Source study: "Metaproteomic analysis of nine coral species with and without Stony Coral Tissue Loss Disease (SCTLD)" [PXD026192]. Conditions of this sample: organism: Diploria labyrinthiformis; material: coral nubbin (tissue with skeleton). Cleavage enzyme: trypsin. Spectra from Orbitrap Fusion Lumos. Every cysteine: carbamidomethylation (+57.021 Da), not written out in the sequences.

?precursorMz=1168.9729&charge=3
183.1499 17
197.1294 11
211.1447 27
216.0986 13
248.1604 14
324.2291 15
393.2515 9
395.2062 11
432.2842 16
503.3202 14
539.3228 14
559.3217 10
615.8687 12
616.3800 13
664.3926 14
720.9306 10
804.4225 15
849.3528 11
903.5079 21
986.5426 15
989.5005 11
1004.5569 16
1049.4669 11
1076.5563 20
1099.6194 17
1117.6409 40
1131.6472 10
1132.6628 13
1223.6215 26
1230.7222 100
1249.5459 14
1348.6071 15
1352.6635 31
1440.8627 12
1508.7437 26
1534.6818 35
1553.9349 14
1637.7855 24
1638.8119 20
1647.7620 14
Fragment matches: y2+ +TK at 248.1604; y4+ +AL at 432.2842; y5+ +A at 503.3202; y10+ at 1076.5563; y11+ +F at 1223.6215; y12+ +E at 1352.6635; y14+ +GV at 1508.7437; y15+ +E at 1637.7855; b2+ +VP at 197.1294; b10+ at 903.5079; b11+ +T at 1004.5569; b12+ +I at 1117.6409; b12++ at 559.3217; b13+ +L at 1230.7222; b13++ at 615.8687; b14++ +P at 664.3926; b15+ +L at 1440.8627; b15++ at 720.9306; b16+ +L at 1553.9349; b11-H2O+ at 986.5426; b12-H2O+ at 1099.6194; int LP-CO at 183.1499; int LP at 211.1447; int SQ at 216.0986; int ILP at 324.2291; int PLLSQ at 539.3228
Top hit: VPVIGGHSGVTILPLLSQVEGVEFSDEEIAALTK (confident, 99%)
Modifications: none
Elemental formula: C158H258N38O51
Monoisotopic mass: 3503.8763 Da
Error: +5.9 ppm
Bond coverage: 16 of 33
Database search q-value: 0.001
Order not fixed by the main ion series: V1-P2, V3-V10, S17-V19, G21-V22, S25-I29, A31-L32, T33-K34